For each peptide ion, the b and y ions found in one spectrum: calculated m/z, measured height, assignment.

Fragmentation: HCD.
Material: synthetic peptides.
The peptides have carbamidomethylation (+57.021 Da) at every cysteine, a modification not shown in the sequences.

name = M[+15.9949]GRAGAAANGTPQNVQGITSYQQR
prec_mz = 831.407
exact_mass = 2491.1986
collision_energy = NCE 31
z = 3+
#Product m/z	RA (%)	Ion
175.1190	11	y1
303.1775	10	y2
316.1527	4	b7^2
361.1653	4	b3
408.6927	8	b9^2
431.2361	10	y3
437.2034	16	b10^2
487.7273	5	b11^2
560.2609	8	b6
594.2994	16	y4
631.2980	17	b7
657.3044	6	b14^2
681.3315	32	y5
702.3351	21	b8
706.8386	15	b15^2
759.8866	21	y13^2
782.3792	74	y6
799.3786	8	b17^2
816.3781	18	b9
873.3995	13	b10
895.4632	14	y7
952.4847	94	y8
974.4473	100	b11
1080.5432	86	y9
1179.6117	23	y10
1199.5586	5	b13
1293.6545	26	y11
1412.6699	4	b15
1421.7131	5	y12
1518.7660	24	y13

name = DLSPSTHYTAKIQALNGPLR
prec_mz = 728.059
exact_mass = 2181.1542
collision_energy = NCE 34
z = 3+
#Product m/z	RA (%)	Ion
175.1190	60	y1
229.1183	99	b2
316.1503	21	b3
385.2558	7	y3
442.2773	66	y4
555.3431	8	y10^2
556.3202	58	y5
669.4042	48	y6
722.9172	15	y13^2
738.3417	8	b7
740.4413	90	y7
791.4467	26	y14^2
841.9705	12	y15^2
868.4999	100	y8
885.4865	18	y16^2
901.4050	9	b8
934.0129	45	y17^2
977.5289	27	y18^2
981.5840	50	y9
1002.4527	8	b9
1073.4899	9	b10
1109.6790	19	y10
1180.7161	18	y11
1281.7638	35	y12
1444.8270	24	y13

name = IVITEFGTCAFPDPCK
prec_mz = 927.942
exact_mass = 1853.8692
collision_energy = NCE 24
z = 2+
#Product m/z	RA (%)	Ion
213.1598	77	b2
326.2438	17	b3
404.1962	87	y3
427.2915	19	b4
556.3341	14	b5
616.2759	95	y5
763.3444	28	y6
821.8657	18	y14^2
994.4121	21	y8
1095.4598	17	y9
1152.4812	100	y10
1299.5497	82	y11
1428.5923	39	y12
1529.6399	48	y13

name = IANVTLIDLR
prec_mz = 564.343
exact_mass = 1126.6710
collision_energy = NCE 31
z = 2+
#Product m/z	RA (%)	Ion
175.1190	6	y1
185.1284	26	b2
288.2030	50	y2
299.1714	39	b3
398.2398	5	b4
403.2299	8	y3
472.2822	1	y8^2
499.2875	4	b5
516.3140	16	y4
612.3715	2	b6
629.3981	28	y5
725.4556	1	b7
730.4457	100	y6
829.5142	25	y7
943.5571	47	y8
1014.5942	23	y9

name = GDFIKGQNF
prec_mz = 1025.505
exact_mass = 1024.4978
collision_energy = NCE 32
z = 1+
#Product m/z	RA (%)	Ion
166.0863	1	y1
173.0557	1	b2
280.1292	5	y2
320.1241	100	b3
408.1878	1	y3
433.2082	20	b4
561.3031	3	b5
593.3042	53	y5
618.3246	18	b6
706.3882	6	y6
746.3832	15	b7
853.4567	5	y7
860.4261	7	b8

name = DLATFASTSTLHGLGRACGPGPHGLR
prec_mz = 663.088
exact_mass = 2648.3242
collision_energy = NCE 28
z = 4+
#Product m/z	RA (%)	Ion
175.1190	4	y1
229.1183	83	b2
300.1554	30	b3
367.2088	1	y7^2
401.2031	18	b4
468.9141	1	y14^3
514.6004	6	y15^3
548.2715	2	b5
585.9777	3	y17^3
589.3040	2	y11^2
614.9883	11	y18^3
617.8148	9	y12^2
648.6709	16	y19^3
671.9985	5	b20^3
674.3568	3	y13^2
677.6816	59	y20^3
701.3606	95	y21^3
702.8675	20	y14^2
750.3834	100	y22^3
771.3970	28	y15^2
784.0660	78	y23^3
807.7450	65	y24^3
827.9390	6	y16^2
845.4397	8	y25^3
878.4628	8	y17^2
921.9788	12	y18^2
972.5027	11	y19^2
1016.0187	14	y20^2
1051.5372	14	y21^2
1125.0714	3	y22^2

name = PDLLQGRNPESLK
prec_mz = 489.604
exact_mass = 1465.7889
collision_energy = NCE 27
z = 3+
#Product m/z	RA (%)	Ion
147.1128	16	y1
213.0870	30	b2
260.1969	3	y2
287.1658	2	y5^2
326.1711	14	b3
347.2289	6	y3
390.7218	2	b7^2
439.2551	4	b4
447.7432	4	b8^2
450.7485	8	y8^2
514.7778	23	y9^2
560.7909	5	b10^2
567.3137	1	b5
571.3198	32	y10^2
573.3243	3	y5
604.3069	11	b11^2
627.8619	71	y11^2
685.3754	100	y12^2
687.3672	3	y6
894.4792	2	b8
900.4897	1	y8

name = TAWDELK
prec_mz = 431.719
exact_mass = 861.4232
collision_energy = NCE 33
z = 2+
#Product m/z	RA (%)	Ion
147.1128	18	y1
173.0921	45	b2
260.1969	28	y2
345.6765	3	y5^2
359.1714	2	b3
381.1951	2	y6^2
389.2395	15	y3
474.1983	2	b4
504.2664	35	y4
690.3457	100	y5
761.3828	23	y6

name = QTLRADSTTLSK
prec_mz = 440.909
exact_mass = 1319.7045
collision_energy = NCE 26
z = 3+
#Product m/z	RA (%)	Ion
147.1128	100	y1
224.6419	8	y4^2
234.1448	82	y2
347.2289	35	y3
448.2766	65	y4
489.7644	31	y9^2
546.3064	60	y10^2
549.3243	30	y5
587.8068	8	b11^2
596.8303	41	y11^2
636.3563	57	y6

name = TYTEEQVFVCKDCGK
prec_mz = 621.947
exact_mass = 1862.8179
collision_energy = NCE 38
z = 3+
#Product m/z	RA (%)	Ion
147.1128	24	y1
204.1343	24	y2
240.0996	34	y4^2
265.1183	44	b2
364.1649	69	y3
366.1660	8	b3
384.1624	9	y6^2
433.6966	5	y7^2
479.1919	56	y4
507.2308	10	y8^2
556.7650	3	y9^2
607.2868	46	y5
620.7943	4	y10^2
624.2512	2	b5
685.3156	4	y11^2
749.8369	4	y12^2
752.3098	3	b6
767.3174	100	y6
800.3607	8	y13^2
866.3859	58	y7
1013.4543	77	y8
1112.5227	29	y9
1240.5813	4	y10
1369.6239	5	y11